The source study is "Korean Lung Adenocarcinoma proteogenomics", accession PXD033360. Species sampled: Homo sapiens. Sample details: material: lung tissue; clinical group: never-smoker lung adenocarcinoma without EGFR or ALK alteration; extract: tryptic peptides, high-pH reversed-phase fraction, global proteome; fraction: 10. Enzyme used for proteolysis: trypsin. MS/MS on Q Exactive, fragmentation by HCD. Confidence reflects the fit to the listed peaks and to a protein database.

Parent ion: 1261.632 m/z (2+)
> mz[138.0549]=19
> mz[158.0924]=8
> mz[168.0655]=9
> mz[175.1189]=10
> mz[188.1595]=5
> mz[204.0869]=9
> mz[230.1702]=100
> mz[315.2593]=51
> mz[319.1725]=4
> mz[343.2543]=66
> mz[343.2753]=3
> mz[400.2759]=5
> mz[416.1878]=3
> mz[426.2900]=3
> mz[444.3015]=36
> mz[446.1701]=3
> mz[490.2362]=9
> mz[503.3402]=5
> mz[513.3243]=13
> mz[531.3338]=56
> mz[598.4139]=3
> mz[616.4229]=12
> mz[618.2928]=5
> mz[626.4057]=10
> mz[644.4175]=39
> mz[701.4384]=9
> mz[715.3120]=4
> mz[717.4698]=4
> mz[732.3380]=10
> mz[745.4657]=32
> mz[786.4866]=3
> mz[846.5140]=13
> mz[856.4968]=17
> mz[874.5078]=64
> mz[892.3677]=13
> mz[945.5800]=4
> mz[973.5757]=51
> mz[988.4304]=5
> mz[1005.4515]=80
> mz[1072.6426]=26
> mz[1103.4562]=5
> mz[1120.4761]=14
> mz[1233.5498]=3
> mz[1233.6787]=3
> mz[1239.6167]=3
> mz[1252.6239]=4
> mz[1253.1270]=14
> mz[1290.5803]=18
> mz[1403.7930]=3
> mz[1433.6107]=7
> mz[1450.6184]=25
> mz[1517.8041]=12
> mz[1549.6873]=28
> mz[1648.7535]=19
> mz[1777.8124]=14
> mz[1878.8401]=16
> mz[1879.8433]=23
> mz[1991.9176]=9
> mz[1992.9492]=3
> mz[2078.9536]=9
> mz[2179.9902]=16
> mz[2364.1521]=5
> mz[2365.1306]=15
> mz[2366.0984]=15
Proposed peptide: [TMT6plex]-ITSLTEVVC[Carbamidomethyl]GLDLC[Carbamidomethyl]NQGNSGR
How sure: 99%
Next best: none
Chemical formula: C100[13C]4H177N30[15N]O37S2
Share of listed intensity explained: 88%
Bond coverage: 17 of 20
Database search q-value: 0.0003
Taxon: Homo sapiens
Precursor neutral mass: 2521.249 Da
Order not shown by the fragments: G10-L11, G17-N18, S19-G20
Peak annotations:
175.1189  y1
319.1725  y3
490.2362  y5
618.2928  y6
732.3380  y7
892.3677  y8
1005.4515  y9
1120.4761  y10
1290.5803  y12
1450.6184  y13
1549.6873  y14
1648.7535  y15
1878.8401  y17
1991.9176  y18
2078.9536  y19
2179.9902  y20
343.2543  b1
444.3015  b2
531.3338  b3
644.4175  b4
745.4657  b5
874.5078  b6
973.5757  b7
1072.6426  b8
1517.8041  b12
158.0924  y1-NH3
416.1878  y4-NH3
715.3120  y7-NH3
988.4304  y9-NH3
1103.4562  y10-NH3
426.2900  b2-H2O
513.3243  b3-H2O
626.4057  b4-H2O
856.4968  b6-H2O
315.2593  a1
503.3402  a3
616.4229  a4
717.4698  a5
846.5140  a6
945.5800  a7
1252.6239  prec-H2O++
1253.1270  prec-NH3++
446.1701  C[Carbamidomethyl]GLD internal
230.1702  whole tag
1879.8433  y17 isotope